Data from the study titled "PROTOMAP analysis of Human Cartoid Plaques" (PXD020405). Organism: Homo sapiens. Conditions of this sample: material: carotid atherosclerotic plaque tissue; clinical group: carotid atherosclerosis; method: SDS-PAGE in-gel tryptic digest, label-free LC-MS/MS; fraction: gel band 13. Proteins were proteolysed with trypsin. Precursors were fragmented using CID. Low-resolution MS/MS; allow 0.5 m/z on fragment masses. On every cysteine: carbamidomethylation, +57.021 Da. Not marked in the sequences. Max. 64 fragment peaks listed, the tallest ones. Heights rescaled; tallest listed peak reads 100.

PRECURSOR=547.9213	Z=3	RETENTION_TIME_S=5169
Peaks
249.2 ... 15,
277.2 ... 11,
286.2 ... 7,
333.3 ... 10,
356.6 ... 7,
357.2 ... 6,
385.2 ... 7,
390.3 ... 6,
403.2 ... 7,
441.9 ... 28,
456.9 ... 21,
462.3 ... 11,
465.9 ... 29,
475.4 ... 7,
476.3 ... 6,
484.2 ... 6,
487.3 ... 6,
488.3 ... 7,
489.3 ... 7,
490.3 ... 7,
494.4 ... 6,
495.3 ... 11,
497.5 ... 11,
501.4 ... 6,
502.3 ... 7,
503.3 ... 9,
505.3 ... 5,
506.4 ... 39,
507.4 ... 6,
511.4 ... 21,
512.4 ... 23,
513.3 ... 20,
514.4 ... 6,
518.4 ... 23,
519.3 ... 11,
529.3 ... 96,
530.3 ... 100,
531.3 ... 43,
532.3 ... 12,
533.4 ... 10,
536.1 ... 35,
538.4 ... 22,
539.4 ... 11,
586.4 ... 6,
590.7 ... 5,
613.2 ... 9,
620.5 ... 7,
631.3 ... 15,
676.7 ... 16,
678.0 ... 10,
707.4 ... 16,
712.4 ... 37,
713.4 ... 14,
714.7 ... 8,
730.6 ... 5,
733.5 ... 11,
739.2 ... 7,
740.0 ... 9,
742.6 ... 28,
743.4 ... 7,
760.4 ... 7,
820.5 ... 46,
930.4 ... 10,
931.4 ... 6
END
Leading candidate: GTEDEVEK[+42.0106]YSESVK
P(correct): 0.90
Modified residues: acetylation on K8
Theoretical neutral mass: 1640.7417 Da
Share of listed intensity explained: 41%
Bond coverage: 9 of 13
Source protein: Tropomyosin beta chain (TPM2, P07951)
Residues: 52-65
Taxon: Homo sapiens
Neutral mass: 1640.742 Da
Order not fixed by the main ion series: E5-V6, Y9-S10, S12-K14
Peak assignments: {"333.3": "y3", "385.2": "b4-18", "403.2": "b4", "441.9": "y7^2", "456.9": "b8-18^2", "462.3": "y4", "465.9": "b8^2", "506.4": "y8^2", "529.3": "y13^3", "538.4": "b9-18^2", "590.7": "b10^2", "613.2": "b6-18", "620.5": "y10^2", "631.3": "b6", "678.0": "y11^2", "712.4": "y6", "713.4": "y6 13C", "742.6": "y12^2", "760.4": "b7", "930.4": "b8", "931.4": "b8 13C"}